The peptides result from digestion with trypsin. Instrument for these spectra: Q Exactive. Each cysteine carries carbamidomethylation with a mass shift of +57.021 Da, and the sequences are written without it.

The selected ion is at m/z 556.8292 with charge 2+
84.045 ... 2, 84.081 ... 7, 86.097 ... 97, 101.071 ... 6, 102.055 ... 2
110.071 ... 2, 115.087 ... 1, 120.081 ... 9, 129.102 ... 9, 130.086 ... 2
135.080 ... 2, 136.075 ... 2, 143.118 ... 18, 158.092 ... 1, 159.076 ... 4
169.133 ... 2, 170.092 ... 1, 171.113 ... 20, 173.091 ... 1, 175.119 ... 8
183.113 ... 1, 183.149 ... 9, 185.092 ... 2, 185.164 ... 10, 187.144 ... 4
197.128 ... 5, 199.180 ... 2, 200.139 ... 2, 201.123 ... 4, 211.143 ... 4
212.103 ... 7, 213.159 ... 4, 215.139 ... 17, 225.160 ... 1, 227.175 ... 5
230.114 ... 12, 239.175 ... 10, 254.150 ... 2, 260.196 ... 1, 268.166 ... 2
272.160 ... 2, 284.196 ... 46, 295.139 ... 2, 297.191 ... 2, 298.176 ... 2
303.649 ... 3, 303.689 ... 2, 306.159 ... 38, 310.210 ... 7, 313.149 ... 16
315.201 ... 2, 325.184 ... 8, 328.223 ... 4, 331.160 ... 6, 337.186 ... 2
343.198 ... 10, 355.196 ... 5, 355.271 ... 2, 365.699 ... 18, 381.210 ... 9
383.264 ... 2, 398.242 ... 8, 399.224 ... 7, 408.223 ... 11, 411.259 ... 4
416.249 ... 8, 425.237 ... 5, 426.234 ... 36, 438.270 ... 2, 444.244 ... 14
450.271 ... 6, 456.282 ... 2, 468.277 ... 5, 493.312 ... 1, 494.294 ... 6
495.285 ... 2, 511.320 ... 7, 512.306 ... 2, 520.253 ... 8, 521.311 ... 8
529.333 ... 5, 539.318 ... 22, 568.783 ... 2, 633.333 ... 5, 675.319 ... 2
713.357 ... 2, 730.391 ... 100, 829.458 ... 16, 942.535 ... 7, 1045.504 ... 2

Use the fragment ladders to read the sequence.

Precursor neutral mass is 1111.644 Da (m/z 556.8292, charge state 2+).

y-ion ladder, read starting at the C-terminus, from H2O plus a proton (19.018):
y1 175.119: +156.101 = R
y2 306.159: +131.040 = M
y4 520.253: +214.094 = a gap that may be D + V (this step gives no order)
y5 633.333: +113.080 = L/I
y6 730.391: +97.058 = P
y7 829.458: +99.067 = V
y8 942.535: +113.077 = L/I
Last y ion to whole peptide (MH+): 170.12 = a gap that may be A + V, or G + L/I (this step gives no order)

b series | from N-terminus | start H+ (1.007):
b2 171.113: +170.106 = a gap that may be A + V, or G + L/I (this step gives no order)
b3 284.196: +113.083 = L/I
b4 383.264: +99.068 = V

What the steps support is <gap 170.106>LVPL<gap 214.094>MR; they leave the rest open. Any L could be I.

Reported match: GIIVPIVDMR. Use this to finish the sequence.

170.106: GI, 170.106 by calculation
214.094: VD, 214.095 by calculation
Its calculated mass is 1111.642 Da, and the precursor gives 1111.644.

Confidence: 99%
Assigned peaks: 175.119: y1 +R, 306.159: y2 +M, 520.253: y4 +VD, 633.333: y5 +I, 730.391: y6 +P, 365.699: y6²⁺, 829.458: y7 +V, 942.535: y8 +I, 171.113: b2 +GI, 284.196: b3 +I, 383.264: b4 +V, 158.092: y1-NH3, 713.357: y6-NH3, 143.118: a2, 355.271: a4, 169.133: internal-VP-CO, 183.149: internal-PI-CO, 185.164: internal-IV-CO, 197.128: internal-VP, 199.180: internal-II-CO, 211.143: internal-PI, 213.159: internal-IV, 227.175: internal-II, 310.210: internal-IVP, 425.237: internal-PIVD, 86.097: L/I immonium